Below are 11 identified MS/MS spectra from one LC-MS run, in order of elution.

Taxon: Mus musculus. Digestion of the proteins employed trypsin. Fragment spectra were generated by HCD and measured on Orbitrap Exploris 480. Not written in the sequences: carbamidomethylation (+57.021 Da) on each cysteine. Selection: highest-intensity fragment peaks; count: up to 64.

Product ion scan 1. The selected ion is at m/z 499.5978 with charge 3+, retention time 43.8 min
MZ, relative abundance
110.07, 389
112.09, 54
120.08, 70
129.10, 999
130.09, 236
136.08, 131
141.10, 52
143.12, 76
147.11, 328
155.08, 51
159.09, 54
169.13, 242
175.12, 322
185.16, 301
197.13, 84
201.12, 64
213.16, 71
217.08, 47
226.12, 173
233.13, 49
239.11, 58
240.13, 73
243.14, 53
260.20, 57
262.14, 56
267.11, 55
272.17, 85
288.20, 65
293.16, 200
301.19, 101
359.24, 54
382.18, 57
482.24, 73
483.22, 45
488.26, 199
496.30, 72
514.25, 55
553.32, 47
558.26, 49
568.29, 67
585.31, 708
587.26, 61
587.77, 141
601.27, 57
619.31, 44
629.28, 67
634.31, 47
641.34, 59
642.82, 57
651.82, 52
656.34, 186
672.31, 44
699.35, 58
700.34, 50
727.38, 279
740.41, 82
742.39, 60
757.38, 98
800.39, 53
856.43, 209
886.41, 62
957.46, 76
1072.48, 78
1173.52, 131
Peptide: VLDANKEAAPGQQR [0.99]
Calculated mass: 1495.7743 Da
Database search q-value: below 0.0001
From protein: Cytosolic iron-sulfur assembly component 3 (Ciao3, Q7TMW6)
Fragment matches:
112.09 → Imm-R-NH3
175.12 → y1
185.16 → a2
213.16 → b2
226.12 → internal APG
240.13 → internal AAP
293.16 → y5 2+
488.26 → y4
568.29 → y5-NH3
585.31 → y5
634.31 → y12-NH3 2+
642.82 → y12 2+
656.34 → y6
699.35 → y13 2+
727.38 → y7
856.43 → y8

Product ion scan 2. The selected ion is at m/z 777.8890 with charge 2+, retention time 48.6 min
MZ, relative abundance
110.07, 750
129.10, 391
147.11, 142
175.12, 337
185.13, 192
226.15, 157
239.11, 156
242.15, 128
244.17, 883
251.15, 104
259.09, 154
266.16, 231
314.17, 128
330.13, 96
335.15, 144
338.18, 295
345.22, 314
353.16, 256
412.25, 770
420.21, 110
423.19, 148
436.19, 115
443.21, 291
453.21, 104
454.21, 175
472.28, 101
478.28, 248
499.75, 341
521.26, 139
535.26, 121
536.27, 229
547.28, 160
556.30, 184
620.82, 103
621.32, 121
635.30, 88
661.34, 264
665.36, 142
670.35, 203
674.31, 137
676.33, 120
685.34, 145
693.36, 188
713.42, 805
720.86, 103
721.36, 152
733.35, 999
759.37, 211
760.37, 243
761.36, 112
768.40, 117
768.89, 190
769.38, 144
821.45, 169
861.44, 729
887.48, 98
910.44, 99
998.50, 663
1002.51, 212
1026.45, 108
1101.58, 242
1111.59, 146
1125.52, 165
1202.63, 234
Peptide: SQHTVDTTSSVPAPK [0.99]
Calculated mass: 1553.7686 Da
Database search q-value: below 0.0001
From protein: Ubiquitin-associated protein 2 (Ubap2, Q91VX2)
Fragment matches:
110.07 → Imm-H
129.10 → y1-H2O
147.11 → y1
226.15 → y2-H2O
244.17 → y2
335.15 → b3-H2O
338.18 → internal HTV
353.16 → b3
412.25 → y4
436.19 → b4-H2O
453.21 → internal HTVD
454.21 → b4
535.26 → b5-H2O
661.34 → y13-H2O 2+
670.35 → y13 2+
768.89 → precursor-H2O 2+
769.38 → precursor-NH3 2+
887.48 → y9
1002.51 → y10
1026.45 → b10-H2O
1101.58 → y11
1125.52 → b11-H2O
1202.63 → y12
Probable second peptide in the scan: LAEELHKGESDVAR (2+, m/z 777.40): y1 175.12, b2 185.13, b3 314.17, y3 345.22, b4 443.21, y5 547.28, b5 556.30, y6 676.33, b6 693.36, y7 733.35, b7 821.45, y8 861.44, y9 998.50, y10 1111.59

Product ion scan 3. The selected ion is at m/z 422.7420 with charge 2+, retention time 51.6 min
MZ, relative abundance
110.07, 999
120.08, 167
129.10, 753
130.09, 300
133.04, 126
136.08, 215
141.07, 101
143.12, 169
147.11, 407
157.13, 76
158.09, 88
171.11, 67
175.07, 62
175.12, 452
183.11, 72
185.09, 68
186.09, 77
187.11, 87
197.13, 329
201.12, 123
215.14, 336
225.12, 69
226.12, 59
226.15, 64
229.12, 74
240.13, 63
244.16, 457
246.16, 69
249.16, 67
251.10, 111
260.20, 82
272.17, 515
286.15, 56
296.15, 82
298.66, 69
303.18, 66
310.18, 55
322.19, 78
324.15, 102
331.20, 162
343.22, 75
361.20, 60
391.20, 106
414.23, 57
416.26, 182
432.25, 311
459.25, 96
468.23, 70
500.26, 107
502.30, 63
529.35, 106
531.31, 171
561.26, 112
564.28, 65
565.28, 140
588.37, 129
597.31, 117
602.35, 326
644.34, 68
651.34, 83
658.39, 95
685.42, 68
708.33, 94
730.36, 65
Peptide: ELAVTSPK [0.99]
Calculated mass: 843.4702 Da
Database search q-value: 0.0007
From protein: Protein N-terminal asparagine amidohydrolase (Ntan1, Q64311)
Fragment matches:
129.10 → y1-H2O
130.09 → y1-NH3
147.11 → y1
215.14 → a2
225.12 → b2-H2O
226.15 → y2-H2O
244.16 → y2
331.20 → y3
414.23 → precursor-NH3 2+
432.25 → y4
531.31 → y5
602.35 → y6

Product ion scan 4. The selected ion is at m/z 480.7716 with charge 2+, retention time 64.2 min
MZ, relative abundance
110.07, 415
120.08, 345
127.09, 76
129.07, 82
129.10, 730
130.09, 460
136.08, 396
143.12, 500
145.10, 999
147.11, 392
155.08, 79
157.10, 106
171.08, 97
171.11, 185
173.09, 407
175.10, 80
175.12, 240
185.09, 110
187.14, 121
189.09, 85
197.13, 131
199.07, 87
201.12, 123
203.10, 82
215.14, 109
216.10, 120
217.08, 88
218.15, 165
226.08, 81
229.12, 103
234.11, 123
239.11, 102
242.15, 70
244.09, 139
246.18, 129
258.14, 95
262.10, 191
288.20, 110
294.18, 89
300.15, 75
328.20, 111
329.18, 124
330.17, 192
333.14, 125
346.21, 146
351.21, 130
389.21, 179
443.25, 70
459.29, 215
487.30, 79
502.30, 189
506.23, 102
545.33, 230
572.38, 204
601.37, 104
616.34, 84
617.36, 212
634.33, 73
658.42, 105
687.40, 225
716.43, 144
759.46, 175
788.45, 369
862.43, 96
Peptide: TATDLLQAK [0.99]
Calculated mass: 959.5288 Da
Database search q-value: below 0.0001
From protein: A-kinase anchor protein 9 (Akap9, Q70FJ1)
Fragment matches:
129.10 → y1-H2O
130.09 → y1-NH3
145.10 → a2
147.11 → y1
155.08 → b2-H2O
173.09 → b2
201.12 → y2-NH3
218.15 → y2
328.20 → y3-H2O
329.18 → y3-NH3
330.17 → internal TDL
346.21 → y3
443.25 → internal TDLL
459.29 → y4
572.38 → y5
687.40 → y6
788.45 → y7

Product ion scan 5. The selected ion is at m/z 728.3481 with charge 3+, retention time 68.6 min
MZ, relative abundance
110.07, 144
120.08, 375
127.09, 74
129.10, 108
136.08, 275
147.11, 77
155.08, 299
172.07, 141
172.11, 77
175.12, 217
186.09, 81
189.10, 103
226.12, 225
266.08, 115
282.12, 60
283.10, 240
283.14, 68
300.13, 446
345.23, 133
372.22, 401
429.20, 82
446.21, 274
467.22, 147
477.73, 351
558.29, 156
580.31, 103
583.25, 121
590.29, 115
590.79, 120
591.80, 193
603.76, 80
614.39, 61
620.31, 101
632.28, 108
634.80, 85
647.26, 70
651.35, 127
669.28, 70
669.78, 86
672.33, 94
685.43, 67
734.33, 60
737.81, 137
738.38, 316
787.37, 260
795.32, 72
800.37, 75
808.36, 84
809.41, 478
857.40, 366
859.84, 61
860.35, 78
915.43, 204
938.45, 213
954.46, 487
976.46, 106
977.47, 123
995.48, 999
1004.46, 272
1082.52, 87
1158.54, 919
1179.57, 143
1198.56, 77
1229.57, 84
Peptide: GEHGPPGPAGFPGAPGQNGEPGAK [0.90]
Calculated mass: 2182.0192 Da
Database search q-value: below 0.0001
From protein: Collagen alpha-1(III) chain (Col3a1, P08121)
Fragment matches:
110.07 → Imm-H
120.08 → Imm-F
129.10 → y1-H2O
147.11 → y1
226.12 → internal GPA
283.14 → internal PGQ
372.22 → y4
429.20 → b10 2+
477.73 → y10 2+
558.29 → y6
583.25 → internal PGQNGE
590.29 → y13 2+
590.79 → y13 2+ 13C
632.28 → b7
672.33 → y7
800.37 → b9
857.40 → b10
954.46 → y10
976.46 → a11
977.47 → a11 13C
1004.46 → b11
1082.52 → y12
1158.54 → b13
1179.57 → y13
1229.57 → b14
Probable second peptide in the scan: NGQYGEASALYER (2+, m/z 729.33): b2 172.07, y1 175.12, b3 300.13, y3 467.22, y4 580.31, y5 651.35, y6 738.38, y7 809.41, y8 938.45, y9 995.48

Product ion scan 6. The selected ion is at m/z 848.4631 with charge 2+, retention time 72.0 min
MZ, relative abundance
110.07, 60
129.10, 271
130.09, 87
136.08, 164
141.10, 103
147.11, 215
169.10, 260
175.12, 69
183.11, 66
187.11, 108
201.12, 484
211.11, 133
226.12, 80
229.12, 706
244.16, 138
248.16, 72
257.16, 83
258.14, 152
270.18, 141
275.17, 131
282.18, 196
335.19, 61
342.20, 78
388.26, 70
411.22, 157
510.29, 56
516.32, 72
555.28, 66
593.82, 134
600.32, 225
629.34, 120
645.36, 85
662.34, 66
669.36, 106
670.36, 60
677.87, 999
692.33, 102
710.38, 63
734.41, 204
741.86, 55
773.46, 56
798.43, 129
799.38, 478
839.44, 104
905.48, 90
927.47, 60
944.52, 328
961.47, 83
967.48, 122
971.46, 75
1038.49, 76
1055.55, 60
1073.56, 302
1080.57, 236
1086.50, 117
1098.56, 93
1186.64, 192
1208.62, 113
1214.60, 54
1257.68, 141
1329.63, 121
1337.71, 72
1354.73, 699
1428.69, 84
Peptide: EVLPALEGNKEQIQK [0.99]
Calculated mass: 1694.9203 Da
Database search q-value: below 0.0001
From protein: Prefoldin subunit 2 (Pfdn2, O70591)
Fragment matches:
129.10 → y1-H2O
130.09 → y1-NH3
141.10 → internal PA-CO
147.11 → y1
169.10 → internal PA
201.12 → a2
211.11 → b2-H2O
229.12 → b2
257.16 → y2-H2O
258.14 → y2-NH3
275.17 → y2
282.18 → internal LPA
342.20 → b3
388.26 → y3
411.22 → internal PALE
510.29 → b5
516.32 → y4
593.82 → y10 2+
629.34 → y11 2+
645.36 → y5
669.36 → y12-NH3 2+
677.87 → y12 2+
734.41 → y13 2+
773.46 → y6
944.52 → y8
1055.55 → y9-H2O
1073.56 → y9
1186.64 → y10
1257.68 → y11
1337.71 → y12-NH3
1354.73 → y12
Probable second peptide in the scan: GVIVDKDFSHPQMPK (2+, m/z 849.43): y2 244.16, b3 270.18, y5 600.32, y9 1086.50, b10 1098.56, y10 1214.60, y11 1329.63, y12 1428.69

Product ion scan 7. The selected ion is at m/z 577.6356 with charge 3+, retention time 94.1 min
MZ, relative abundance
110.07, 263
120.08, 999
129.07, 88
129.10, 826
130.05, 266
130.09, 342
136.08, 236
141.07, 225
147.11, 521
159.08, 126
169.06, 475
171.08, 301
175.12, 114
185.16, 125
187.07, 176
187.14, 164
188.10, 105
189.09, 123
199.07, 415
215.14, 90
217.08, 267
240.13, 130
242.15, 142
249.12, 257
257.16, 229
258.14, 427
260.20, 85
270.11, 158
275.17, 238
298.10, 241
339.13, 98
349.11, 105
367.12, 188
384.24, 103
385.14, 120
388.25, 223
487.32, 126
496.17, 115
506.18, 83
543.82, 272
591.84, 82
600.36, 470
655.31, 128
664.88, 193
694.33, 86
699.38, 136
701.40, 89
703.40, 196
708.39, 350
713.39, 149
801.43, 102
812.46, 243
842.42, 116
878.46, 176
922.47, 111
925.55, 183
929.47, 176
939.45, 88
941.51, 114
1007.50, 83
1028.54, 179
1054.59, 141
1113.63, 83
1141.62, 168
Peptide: EGESELNRISEVLQK [0.99]
Calculated mass: 1729.8846 Da
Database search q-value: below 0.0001
From protein: Cytoskeleton-associated protein 4 (Ckap4, Q8BMK4)
Fragment matches:
129.10 → y1-H2O
130.09 → y1-NH3
147.11 → y1
159.08 → a2
169.06 → b2-H2O
187.07 → b2
257.16 → y2-H2O
258.14 → y2-NH3
275.17 → y2
298.10 → b3-H2O
384.24 → internal LNR
385.14 → b4-H2O
388.25 → y3
487.32 → y4
543.82 → y9 2+
591.84 → y10-NH3 2+
600.36 → y10 2+
664.88 → y11 2+
699.38 → y12-H2O 2+
703.40 → y6
708.39 → y12 2+
801.43 → y14 2+

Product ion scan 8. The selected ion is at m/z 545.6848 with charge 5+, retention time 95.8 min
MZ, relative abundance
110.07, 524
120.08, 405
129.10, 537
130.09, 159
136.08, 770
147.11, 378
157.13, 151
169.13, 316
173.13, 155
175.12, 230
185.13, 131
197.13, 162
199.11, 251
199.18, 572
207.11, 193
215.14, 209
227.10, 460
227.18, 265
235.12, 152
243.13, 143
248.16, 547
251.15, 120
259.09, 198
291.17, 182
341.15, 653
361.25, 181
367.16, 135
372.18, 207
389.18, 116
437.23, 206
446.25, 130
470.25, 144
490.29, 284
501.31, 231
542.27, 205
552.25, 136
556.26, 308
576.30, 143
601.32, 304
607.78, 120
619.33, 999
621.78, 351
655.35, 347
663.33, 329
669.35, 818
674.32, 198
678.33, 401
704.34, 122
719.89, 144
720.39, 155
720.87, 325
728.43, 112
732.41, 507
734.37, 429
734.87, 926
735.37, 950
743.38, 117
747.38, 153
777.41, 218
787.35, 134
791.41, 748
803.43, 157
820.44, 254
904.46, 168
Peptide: LLAAHCIVGHQHMIPENALEEITK [0.90]
Calculated mass: 2723.3887 Da
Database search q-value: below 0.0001
From protein: Nuclear receptor-binding protein (Nrbp1, Q99J45)
Fragment matches:
110.07 → Imm-H
129.10 → y1-H2O
130.09 → y1-NH3
147.11 → y1
199.18 → a2
227.18 → b2
248.16 → y2
341.15 → internal PEN
361.25 → y3
372.18 → internal LEE
601.32 → y5-H2O
619.33 → y5
669.35 → b12 2+
732.41 → y6
734.87 → b13 2+
735.37 → b13 2+ 13C
791.41 → b14 2+
904.46 → b16 2+
Probable second peptide in the scan: YAPSGFYIASGDISGK (3+, m/z 544.93): y3 291.17, y6 576.30, y7 663.33, y8 734.37

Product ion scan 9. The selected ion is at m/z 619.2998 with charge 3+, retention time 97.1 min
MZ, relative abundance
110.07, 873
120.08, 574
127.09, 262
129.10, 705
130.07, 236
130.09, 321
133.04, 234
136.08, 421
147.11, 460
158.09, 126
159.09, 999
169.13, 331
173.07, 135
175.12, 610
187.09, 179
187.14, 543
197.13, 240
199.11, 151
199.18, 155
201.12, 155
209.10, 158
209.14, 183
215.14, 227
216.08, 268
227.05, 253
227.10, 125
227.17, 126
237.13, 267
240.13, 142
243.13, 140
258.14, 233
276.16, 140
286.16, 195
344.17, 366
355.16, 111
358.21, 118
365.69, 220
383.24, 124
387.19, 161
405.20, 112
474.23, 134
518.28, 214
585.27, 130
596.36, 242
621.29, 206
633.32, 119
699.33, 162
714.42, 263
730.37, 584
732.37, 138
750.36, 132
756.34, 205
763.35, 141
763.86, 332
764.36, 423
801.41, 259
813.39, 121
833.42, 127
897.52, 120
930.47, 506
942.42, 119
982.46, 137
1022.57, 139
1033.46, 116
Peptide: VGEGPGVCWLAPEQTAGK [0.90]
Calculated mass: 1854.8934 Da
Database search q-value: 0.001
From protein: Aminopeptidase B (Rnpep, Q8VCT3)
Fragment matches:
129.10 → a2
130.09 → y1-NH3
133.04 → Imm-C(cam)
147.11 → y1
159.09 → Imm-W
258.14 → a3
355.16 → internal PEQ
358.21 → y4-H2O
365.69 → y7 2+
633.32 → y6
730.37 → y7
801.41 → y8
942.42 → b9

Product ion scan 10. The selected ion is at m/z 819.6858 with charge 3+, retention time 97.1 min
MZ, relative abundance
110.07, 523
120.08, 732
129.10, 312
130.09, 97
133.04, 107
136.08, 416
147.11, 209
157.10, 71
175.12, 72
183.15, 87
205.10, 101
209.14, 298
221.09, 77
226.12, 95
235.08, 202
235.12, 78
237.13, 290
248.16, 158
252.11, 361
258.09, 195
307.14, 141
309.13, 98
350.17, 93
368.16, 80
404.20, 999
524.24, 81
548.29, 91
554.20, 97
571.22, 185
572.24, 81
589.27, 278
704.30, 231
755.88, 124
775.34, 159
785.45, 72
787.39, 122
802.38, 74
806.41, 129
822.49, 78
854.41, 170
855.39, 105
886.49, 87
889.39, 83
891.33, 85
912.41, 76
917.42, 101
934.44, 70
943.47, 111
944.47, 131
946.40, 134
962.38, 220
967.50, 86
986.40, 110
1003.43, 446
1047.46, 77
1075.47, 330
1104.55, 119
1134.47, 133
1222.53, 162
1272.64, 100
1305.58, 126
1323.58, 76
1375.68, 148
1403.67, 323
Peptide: YGFCPHEALFTMGGNADGQPCK [0.99]
Calculated mass: 2456.0348 Da
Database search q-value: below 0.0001
From protein: 72 kDa type IV collagenase (Mmp2, P33434)
Fragment matches:
110.07 → Imm-H
120.08 → Imm-F
129.10 → y1-H2O
130.09 → y1-NH3
133.04 → Imm-C(cam)
136.08 → Imm-Y
147.11 → y1
205.10 → internal GF
221.09 → b2
226.12 → internal QP
235.12 → internal PH
258.09 → internal CP
307.14 → y2
368.16 → b3
404.20 → y3
548.29 → internal PHEAL
589.27 → y5
704.30 → y6
775.34 → y7
889.39 → y8
891.33 → b7
946.40 → y9
962.38 → b8
986.40 → y10-NH3
1003.43 → y10
1075.47 → b9
1134.47 → y11
1222.53 → b10
1305.58 → b11-H2O
1323.58 → b11
Probable second peptide in the scan: NHGFDPQSPLCVHIMMSGTVTK (3+, m/z 819.39): y2 248.16, b2 252.11, b3 309.13, y8 854.41, y9 967.50, y10 1104.55

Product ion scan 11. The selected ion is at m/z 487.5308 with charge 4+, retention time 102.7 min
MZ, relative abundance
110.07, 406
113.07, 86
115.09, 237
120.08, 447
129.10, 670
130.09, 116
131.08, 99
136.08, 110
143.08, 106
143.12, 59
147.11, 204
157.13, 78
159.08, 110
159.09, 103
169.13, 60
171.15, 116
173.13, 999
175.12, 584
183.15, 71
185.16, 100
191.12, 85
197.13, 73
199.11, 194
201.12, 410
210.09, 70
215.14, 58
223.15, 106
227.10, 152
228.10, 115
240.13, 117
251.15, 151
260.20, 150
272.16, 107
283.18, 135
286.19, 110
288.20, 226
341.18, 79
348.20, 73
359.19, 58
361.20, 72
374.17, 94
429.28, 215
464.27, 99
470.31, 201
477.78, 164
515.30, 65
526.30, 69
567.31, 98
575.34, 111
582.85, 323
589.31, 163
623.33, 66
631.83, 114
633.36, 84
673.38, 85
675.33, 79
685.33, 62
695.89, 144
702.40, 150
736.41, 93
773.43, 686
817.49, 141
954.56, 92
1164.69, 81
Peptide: GTSIVVPEPLHFQLPGKK [0.90]
Calculated mass: 1946.0989 Da
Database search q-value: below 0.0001
From protein: Ufm1-specific protease 2 (Ufsp2, Q99K23)
Fragment matches:
110.07 → Imm-H
120.08 → Imm-F
129.10 → y1-H2O
130.09 → y1-NH3
131.08 → a2
147.11 → y1
159.08 → b2
228.10 → b3-H2O
283.18 → internal PGK
341.18 → b4-H2O
348.20 → internal PLH
359.19 → b4
429.28 → y4
464.27 → y12 3+
477.78 → y8 2+
582.85 → y10 2+
623.33 → internal PLHFQ
695.89 → y12 2+
736.41 → internal PLHFQL
817.49 → y7
954.56 → y8
1164.69 → y10